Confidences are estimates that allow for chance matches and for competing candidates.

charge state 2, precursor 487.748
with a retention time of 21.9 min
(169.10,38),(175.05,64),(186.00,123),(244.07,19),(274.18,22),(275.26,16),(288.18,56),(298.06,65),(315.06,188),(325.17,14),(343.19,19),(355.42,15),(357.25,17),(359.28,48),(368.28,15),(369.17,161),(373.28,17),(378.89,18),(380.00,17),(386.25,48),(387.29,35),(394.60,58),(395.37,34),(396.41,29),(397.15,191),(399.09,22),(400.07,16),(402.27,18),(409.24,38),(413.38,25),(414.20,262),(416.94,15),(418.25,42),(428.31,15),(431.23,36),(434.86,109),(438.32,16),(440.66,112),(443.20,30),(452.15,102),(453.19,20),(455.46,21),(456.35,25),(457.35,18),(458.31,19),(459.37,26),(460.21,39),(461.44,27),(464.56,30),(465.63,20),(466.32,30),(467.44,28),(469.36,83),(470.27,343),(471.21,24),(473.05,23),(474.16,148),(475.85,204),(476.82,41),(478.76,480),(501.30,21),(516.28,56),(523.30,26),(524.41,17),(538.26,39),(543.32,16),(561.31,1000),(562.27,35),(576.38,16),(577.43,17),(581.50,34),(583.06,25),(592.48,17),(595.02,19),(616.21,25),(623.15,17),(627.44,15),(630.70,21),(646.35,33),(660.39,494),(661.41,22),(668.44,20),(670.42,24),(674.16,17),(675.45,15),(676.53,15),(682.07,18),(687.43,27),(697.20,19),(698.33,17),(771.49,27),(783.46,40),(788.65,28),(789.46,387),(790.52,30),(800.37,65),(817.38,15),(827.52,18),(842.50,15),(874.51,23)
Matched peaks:
- y1 +R, 175.05
- y2 +I, 288.18
- y3 +A, 359.28
- y4 +D, 474.16
- y5 +S, 561.31
- y6 +V, 660.39
- y7 +E, 789.46
- y8^2 +N, 452.15
- b2 +AN, 186.00
- b3 +E, 315.06
- b4 +V, 414.20
- b5 +S, 501.30
- b6 +D, 616.21
- b7 +A, 687.43
- b8 +I, 800.37
- y4-H2O, 456.35
- y7-H2O, 771.49
- b2-NH3, 169.10
- b3-NH3, 298.06
- b4-NH3, 397.15
- precursor-H2O^2, 478.76
- y5 iso1, 562.27
- y6 iso1, 661.41
- y7 iso1, 790.52
Match: ANEVSDAIR
P(correct): 0.99
Modifications: none
Theoretical neutral mass: 973.4829 Da
Intensity explained: 59%
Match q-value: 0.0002
Stretches of unproven order: none

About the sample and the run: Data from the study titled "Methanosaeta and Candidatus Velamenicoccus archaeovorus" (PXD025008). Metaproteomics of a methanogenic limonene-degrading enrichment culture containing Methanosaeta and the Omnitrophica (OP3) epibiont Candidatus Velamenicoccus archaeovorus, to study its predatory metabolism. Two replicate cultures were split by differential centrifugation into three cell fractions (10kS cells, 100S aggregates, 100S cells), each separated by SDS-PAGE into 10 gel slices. Recorded for this sample: run type: fraction series; organism: Methanosaeta and Candidatus Velamenicoccus archaeovorus (enrichment culture); material: cells; medium: methanogenic medium with limonene as carbon source; extract: 10 000 S pellet (10kS cells); fraction: gel slice 02. The digestion used trypsin. Data were collected with CID fragmentation on LTQ Orbitrap Velos. Fragment tolerance: 0.5 m/z.